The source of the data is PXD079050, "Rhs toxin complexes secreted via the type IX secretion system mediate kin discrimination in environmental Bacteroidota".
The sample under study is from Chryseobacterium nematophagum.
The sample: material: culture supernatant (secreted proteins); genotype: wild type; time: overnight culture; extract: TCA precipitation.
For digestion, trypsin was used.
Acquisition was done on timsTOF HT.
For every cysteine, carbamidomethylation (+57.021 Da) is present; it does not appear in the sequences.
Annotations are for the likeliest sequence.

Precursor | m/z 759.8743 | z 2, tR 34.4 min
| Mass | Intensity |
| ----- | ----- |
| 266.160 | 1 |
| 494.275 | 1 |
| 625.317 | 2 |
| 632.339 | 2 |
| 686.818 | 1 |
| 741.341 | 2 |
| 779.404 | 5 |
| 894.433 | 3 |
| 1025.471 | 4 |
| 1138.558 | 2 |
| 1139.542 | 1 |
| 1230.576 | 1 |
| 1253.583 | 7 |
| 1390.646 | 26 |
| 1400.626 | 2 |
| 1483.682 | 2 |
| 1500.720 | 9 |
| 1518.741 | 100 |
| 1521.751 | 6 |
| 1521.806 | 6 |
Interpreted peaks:
632.34 → y(5)+
779.40 → y(6)+ +F
894.43 → y(7)+ +D
1025.47 → y(8)+ +M
1138.56 → y(9)+ +L
1253.58 → y(10)+ +D
1390.65 → y(11)+ +H
266.16 → b(2)+ +KH
494.28 → b(4)+ +DL
625.32 → b(5)+ +M
1230.58 → b(10)+
686.82 → y(11)-H2O++
1518.74 → p+
Shortlist:
1. KHDLMDFTIENR - 0.99
Molecular formula: C65H103N19O21S; Error: +2.9 ppm; Backbone bonds with an ion: 8 of 11; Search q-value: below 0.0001; Protein: T9SS C-terminal target domain-containing protein (D1632_13320, A0A3M7L755); Protein's organism: Chryseobacterium nematophagum; Measured neutral mass: 1517.734 Da; Order not shown by the fragments: T8-E10, N11-R12